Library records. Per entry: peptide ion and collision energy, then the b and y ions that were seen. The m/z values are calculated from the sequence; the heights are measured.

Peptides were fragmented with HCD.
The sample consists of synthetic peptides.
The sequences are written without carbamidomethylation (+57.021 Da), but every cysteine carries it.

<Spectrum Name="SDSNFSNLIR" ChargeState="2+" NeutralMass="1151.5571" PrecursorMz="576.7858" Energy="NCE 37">
<peak_list>
  <ion mz="175.1190" intensity="39" assignment="y1"/>
  <ion mz="203.0663" intensity="50" assignment="b2"/>
  <ion mz="288.2030" intensity="20" assignment="y2"/>
  <ion mz="290.0983" intensity="8" assignment="b3"/>
  <ion mz="375.2189" intensity="1" assignment="y6++"/>
  <ion mz="401.2871" intensity="14" assignment="y3"/>
  <ion mz="404.1412" intensity="3" assignment="b4"/>
  <ion mz="515.3300" intensity="30" assignment="y4"/>
  <ion mz="551.2096" intensity="3" assignment="b5"/>
  <ion mz="602.3621" intensity="100" assignment="y5"/>
  <ion mz="749.4304" intensity="62" assignment="y6"/>
  <ion mz="863.4734" intensity="23" assignment="y7"/>
  <ion mz="950.5054" intensity="30" assignment="y8"/>
  <ion mz="1065.5323" intensity="2" assignment="y9"/>
</peak_list>
</Spectrum>

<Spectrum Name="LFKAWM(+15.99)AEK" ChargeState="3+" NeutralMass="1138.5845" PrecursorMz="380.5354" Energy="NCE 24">
<peak_list>
  <ion mz="147.1128" intensity="8" assignment="y1"/>
  <ion mz="247.6176" intensity="1" assignment="y4++"/>
  <ion mz="261.1598" intensity="3" assignment="b2"/>
  <ion mz="323.6892" intensity="1" assignment="b5++"/>
  <ion mz="340.6573" intensity="1" assignment="y5++"/>
  <ion mz="347.1925" intensity="8" assignment="y3"/>
  <ion mz="376.1758" intensity="1" assignment="y6++"/>
  <ion mz="397.2069" intensity="1" assignment="b6++"/>
  <ion mz="440.2233" intensity="50" assignment="y7++"/>
  <ion mz="460.2918" intensity="1" assignment="b4"/>
  <ion mz="494.2279" intensity="6" assignment="y4"/>
  <ion mz="497.2468" intensity="1" assignment="b8++"/>
  <ion mz="513.7575" intensity="100" assignment="y8++"/>
  <ion mz="646.3712" intensity="1" assignment="b5"/>
  <ion mz="680.3073" intensity="12" assignment="y5"/>
  <ion mz="751.3444" intensity="54" assignment="y6"/>
  <ion mz="793.4066" intensity="1" assignment="b6"/>
  <ion mz="864.4437" intensity="1" assignment="b7"/>
  <ion mz="879.4393" intensity="2" assignment="y7"/>
</peak_list>
</Spectrum>

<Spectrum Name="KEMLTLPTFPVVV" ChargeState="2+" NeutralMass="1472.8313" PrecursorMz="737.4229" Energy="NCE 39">
<peak_list>
  <ion mz="118.0863" intensity="20" assignment="y1"/>
  <ion mz="217.1547" intensity="88" assignment="y2"/>
  <ion mz="258.1448" intensity="18" assignment="b2"/>
  <ion mz="389.1853" intensity="10" assignment="b3"/>
  <ion mz="407.2306" intensity="5" assignment="b7++"/>
  <ion mz="413.2758" intensity="36" assignment="y4"/>
  <ion mz="457.7544" intensity="7" assignment="b8++"/>
  <ion mz="502.2694" intensity="23" assignment="b4"/>
  <ion mz="603.3171" intensity="37" assignment="b5"/>
  <ion mz="716.4011" intensity="100" assignment="b6"/>
  <ion mz="758.4447" intensity="8" assignment="y7"/>
  <ion mz="813.4539" intensity="10" assignment="b7"/>
  <ion mz="914.5016" intensity="41" assignment="b8"/>
  <ion mz="1061.5699" intensity="82" assignment="b9"/>
  <ion mz="1257.6912" intensity="9" assignment="b11"/>
</peak_list>
</Spectrum>

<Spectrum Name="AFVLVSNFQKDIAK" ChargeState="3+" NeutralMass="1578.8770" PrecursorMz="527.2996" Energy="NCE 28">
<peak_list>
  <ion mz="147.1128" intensity="4" assignment="y1"/>
  <ion mz="218.1499" intensity="5" assignment="y2"/>
  <ion mz="219.1128" intensity="43" assignment="b2"/>
  <ion mz="318.1812" intensity="14" assignment="b3"/>
  <ion mz="331.2340" intensity="5" assignment="y3"/>
  <ion mz="425.2451" intensity="1" assignment="y7++"/>
  <ion mz="431.2653" intensity="3" assignment="b4"/>
  <ion mz="446.2609" intensity="2" assignment="y4"/>
  <ion mz="482.2665" intensity="4" assignment="y8++"/>
  <ion mz="525.7825" intensity="28" assignment="y9++"/>
  <ion mz="530.3337" intensity="1" assignment="b5"/>
  <ion mz="574.3559" intensity="2" assignment="y5"/>
  <ion mz="575.3168" intensity="58" assignment="y10++"/>
  <ion mz="631.8588" intensity="91" assignment="y11++"/>
  <ion mz="681.3930" intensity="100" assignment="y12++"/>
  <ion mz="702.4145" intensity="3" assignment="y6"/>
  <ion mz="754.9272" intensity="5" assignment="y13++"/>
  <ion mz="849.4828" intensity="4" assignment="y7"/>
  <ion mz="963.5258" intensity="3" assignment="y8"/>
  <ion mz="1050.5579" intensity="14" assignment="y9"/>
  <ion mz="1149.6262" intensity="5" assignment="y10"/>
</peak_list>
</Spectrum>

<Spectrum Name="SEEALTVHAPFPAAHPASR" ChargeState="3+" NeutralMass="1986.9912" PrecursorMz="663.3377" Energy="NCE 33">
<peak_list>
  <ion mz="175.1190" intensity="27" assignment="y1"/>
  <ion mz="215.6241" intensity="4" assignment="y4++"/>
  <ion mz="217.0819" intensity="62" assignment="b2"/>
  <ion mz="284.1535" intensity="15" assignment="y5++"/>
  <ion mz="346.1245" intensity="37" assignment="b3"/>
  <ion mz="403.7170" intensity="64" assignment="y8++"/>
  <ion mz="417.1616" intensity="23" assignment="b4"/>
  <ion mz="430.2408" intensity="90" assignment="y4"/>
  <ion mz="477.2512" intensity="9" assignment="y9++"/>
  <ion mz="525.7776" intensity="14" assignment="y10++"/>
  <ion mz="530.2457" intensity="5" assignment="b5"/>
  <ion mz="561.2961" intensity="14" assignment="y11++"/>
  <ion mz="567.2997" intensity="29" assignment="y5"/>
  <ion mz="629.8256" intensity="24" assignment="y12++"/>
  <ion mz="638.3369" intensity="29" assignment="y6"/>
  <ion mz="679.3598" intensity="12" assignment="y13++"/>
  <ion mz="709.3740" intensity="19" assignment="y7"/>
  <ion mz="729.8837" intensity="16" assignment="y14++"/>
  <ion mz="786.4257" intensity="17" assignment="y15++"/>
  <ion mz="806.4268" intensity="63" assignment="y8"/>
  <ion mz="821.9443" intensity="18" assignment="y16++"/>
  <ion mz="867.4207" intensity="10" assignment="b8"/>
  <ion mz="886.4656" intensity="10" assignment="y17++"/>
  <ion mz="938.4578" intensity="20" assignment="b9"/>
  <ion mz="953.4952" intensity="12" assignment="y9"/>
  <ion mz="1050.5480" intensity="100" assignment="y10"/>
  <ion mz="1121.5851" intensity="25" assignment="y11"/>
  <ion mz="1182.5790" intensity="11" assignment="b11"/>
  <ion mz="1258.6439" intensity="7" assignment="y12"/>
</peak_list>
</Spectrum>

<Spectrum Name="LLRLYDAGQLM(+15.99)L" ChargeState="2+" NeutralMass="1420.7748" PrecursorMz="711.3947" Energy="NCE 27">
<peak_list>
  <ion mz="132.1019" intensity="2" assignment="y1"/>
  <ion mz="227.1754" intensity="2" assignment="b2"/>
  <ion mz="279.1373" intensity="100" assignment="y2"/>
  <ion mz="383.2765" intensity="11" assignment="b3"/>
  <ion mz="387.7291" intensity="1" assignment="b6++"/>
  <ion mz="392.2214" intensity="37" assignment="y3"/>
  <ion mz="423.2476" intensity="2" assignment="b7++"/>
  <ion mz="451.7584" intensity="3" assignment="b8++"/>
  <ion mz="496.3606" intensity="5" assignment="b4"/>
  <ion mz="515.7877" intensity="46" assignment="b9++"/>
  <ion mz="520.2800" intensity="2" assignment="y4"/>
  <ion mz="572.3297" intensity="28" assignment="b10++"/>
  <ion mz="577.3014" intensity="5" assignment="y5"/>
  <ion mz="598.3106" intensity="1" assignment="y10++"/>
  <ion mz="645.8474" intensity="13" assignment="b11++"/>
  <ion mz="648.3385" intensity="3" assignment="y6"/>
  <ion mz="654.8527" intensity="1" assignment="y11++"/>
  <ion mz="659.4239" intensity="13" assignment="b5"/>
  <ion mz="763.3655" intensity="2" assignment="y7"/>
  <ion mz="774.4509" intensity="17" assignment="b6"/>
  <ion mz="845.4880" intensity="14" assignment="b7"/>
  <ion mz="902.5094" intensity="9" assignment="b8"/>
  <ion mz="926.4288" intensity="1" assignment="y8"/>
  <ion mz="1030.5680" intensity="53" assignment="b9"/>
  <ion mz="1039.5128" intensity="1" assignment="y9"/>
  <ion mz="1143.6521" intensity="43" assignment="b10"/>
  <ion mz="1195.6140" intensity="2" assignment="y10"/>
  <ion mz="1290.6875" intensity="2" assignment="b11"/>
  <ion mz="1308.6980" intensity="1" assignment="y11"/>
</peak_list>
</Spectrum>

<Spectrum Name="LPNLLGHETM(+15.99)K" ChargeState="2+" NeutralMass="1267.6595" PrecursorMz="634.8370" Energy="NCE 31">
<peak_list>
  <ion mz="147.1128" intensity="8" assignment="y1"/>
  <ion mz="211.1441" intensity="12" assignment="b2"/>
  <ion mz="294.1482" intensity="6" assignment="y2"/>
  <ion mz="325.1870" intensity="43" assignment="b3"/>
  <ion mz="395.1959" intensity="11" assignment="y3"/>
  <ion mz="416.2051" intensity="3" assignment="y7++"/>
  <ion mz="438.2711" intensity="23" assignment="b4"/>
  <ion mz="472.7471" intensity="3" assignment="y8++"/>
  <ion mz="524.2385" intensity="4" assignment="y4"/>
  <ion mz="529.7686" intensity="11" assignment="y9++"/>
  <ion mz="551.3552" intensity="5" assignment="b5"/>
  <ion mz="561.7842" intensity="1" assignment="b10++"/>
  <ion mz="578.2950" intensity="100" assignment="y10++"/>
  <ion mz="608.3766" intensity="3" assignment="b6"/>
  <ion mz="661.2974" intensity="9" assignment="y5"/>
  <ion mz="718.3188" intensity="40" assignment="y6"/>
  <ion mz="745.4355" intensity="2" assignment="b7"/>
  <ion mz="831.4029" intensity="32" assignment="y7"/>
  <ion mz="874.4781" intensity="6" assignment="b8"/>
  <ion mz="944.4870" intensity="16" assignment="y8"/>
  <ion mz="975.5258" intensity="3" assignment="b9"/>
  <ion mz="1058.5299" intensity="26" assignment="y9"/>
  <ion mz="1122.5612" intensity="3" assignment="b10"/>
  <ion mz="1155.5826" intensity="6" assignment="y10"/>
</peak_list>
</Spectrum>

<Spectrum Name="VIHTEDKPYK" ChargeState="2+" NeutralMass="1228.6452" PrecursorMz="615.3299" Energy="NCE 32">
<peak_list>
  <ion mz="147.1128" intensity="40" assignment="y1"/>
  <ion mz="350.2187" intensity="36" assignment="b3"/>
  <ion mz="407.2289" intensity="31" assignment="y3"/>
  <ion mz="509.2536" intensity="100" assignment="y8++"/>
  <ion mz="535.3239" intensity="14" assignment="y4"/>
  <ion mz="565.7957" intensity="10" assignment="y9++"/>
  <ion mz="779.3934" intensity="14" assignment="y6"/>
  <ion mz="823.4308" intensity="10" assignment="b7"/>
  <ion mz="880.4411" intensity="30" assignment="y7"/>
  <ion mz="1017.5000" intensity="28" assignment="y8"/>
</peak_list>
</Spectrum>

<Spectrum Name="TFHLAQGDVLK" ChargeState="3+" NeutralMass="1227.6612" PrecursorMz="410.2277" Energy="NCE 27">
<peak_list>
  <ion mz="147.1128" intensity="43" assignment="y1"/>
  <ion mz="180.1363" intensity="1" assignment="y3++"/>
  <ion mz="249.1234" intensity="2" assignment="b2"/>
  <ion mz="250.1368" intensity="4" assignment="b4++"/>
  <ion mz="260.1969" intensity="43" assignment="y2"/>
  <ion mz="266.1605" intensity="1" assignment="y5++"/>
  <ion mz="285.6554" intensity="11" assignment="b5++"/>
  <ion mz="330.1898" intensity="2" assignment="y6++"/>
  <ion mz="349.6847" intensity="4" assignment="b6++"/>
  <ion mz="359.2653" intensity="31" assignment="y3"/>
  <ion mz="365.7083" intensity="1" assignment="y7++"/>
  <ion mz="386.1823" intensity="57" assignment="b3"/>
  <ion mz="435.7089" intensity="4" assignment="b8++"/>
  <ion mz="474.2922" intensity="17" assignment="y4"/>
  <ion mz="490.7798" intensity="21" assignment="y9++"/>
  <ion mz="499.2664" intensity="32" assignment="b4"/>
  <ion mz="531.3137" intensity="100" assignment="y5"/>
  <ion mz="564.3140" intensity="28" assignment="y10++"/>
  <ion mz="570.3035" intensity="34" assignment="b5"/>
  <ion mz="659.3723" intensity="21" assignment="y6"/>
  <ion mz="698.3621" intensity="3" assignment="b6"/>
  <ion mz="730.4094" intensity="19" assignment="y7"/>
  <ion mz="755.3835" intensity="2" assignment="b7"/>
  <ion mz="843.4935" intensity="19" assignment="y8"/>
  <ion mz="870.4105" intensity="8" assignment="b8"/>
  <ion mz="969.4789" intensity="5" assignment="b9"/>
</peak_list>
</Spectrum>

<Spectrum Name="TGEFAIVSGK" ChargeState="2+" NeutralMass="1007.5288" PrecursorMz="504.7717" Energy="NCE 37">
<peak_list>
  <ion mz="147.1128" intensity="12" assignment="y1"/>
  <ion mz="159.0764" intensity="80" assignment="b2"/>
  <ion mz="204.1343" intensity="28" assignment="y2"/>
  <ion mz="288.1190" intensity="37" assignment="b3"/>
  <ion mz="291.1663" intensity="100" assignment="y3"/>
  <ion mz="361.2158" intensity="1" assignment="y7++"/>
  <ion mz="390.2347" intensity="75" assignment="y4"/>
  <ion mz="435.1874" intensity="3" assignment="b4"/>
  <ion mz="503.3188" intensity="33" assignment="y5"/>
  <ion mz="506.2245" intensity="4" assignment="b5"/>
  <ion mz="574.3559" intensity="49" assignment="y6"/>
  <ion mz="721.4243" intensity="40" assignment="y7"/>
  <ion mz="850.4669" intensity="12" assignment="y8"/>
  <ion mz="907.4883" intensity="13" assignment="y9"/>
</peak_list>
</Spectrum>

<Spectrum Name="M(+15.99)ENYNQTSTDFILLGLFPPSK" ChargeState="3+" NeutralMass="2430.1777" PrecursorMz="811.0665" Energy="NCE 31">
<peak_list>
  <ion mz="147.1128" intensity="4" assignment="y1"/>
  <ion mz="234.1448" intensity="3" assignment="y2"/>
  <ion mz="277.0853" intensity="3" assignment="b2"/>
  <ion mz="331.1976" intensity="15" assignment="y3"/>
  <ion mz="391.1282" intensity="2" assignment="b3"/>
  <ion mz="428.2504" intensity="100" assignment="y4"/>
  <ion mz="554.1915" intensity="3" assignment="b4"/>
  <ion mz="575.3188" intensity="14" assignment="y5"/>
  <ion mz="688.4028" intensity="4" assignment="y6"/>
  <ion mz="745.4243" intensity="47" assignment="y7"/>
  <ion mz="796.2930" intensity="12" assignment="b6"/>
  <ion mz="858.5084" intensity="24" assignment="y8"/>
  <ion mz="897.3407" intensity="8" assignment="b7"/>
  <ion mz="971.5924" intensity="22" assignment="y9"/>
  <ion mz="1084.6765" intensity="3" assignment="y10"/>
  <ion mz="1200.4474" intensity="18" assignment="b10"/>
  <ion mz="1231.7449" intensity="3" assignment="y11"/>
  <ion mz="1347.5157" intensity="11" assignment="b11"/>
</peak_list>
</Spectrum>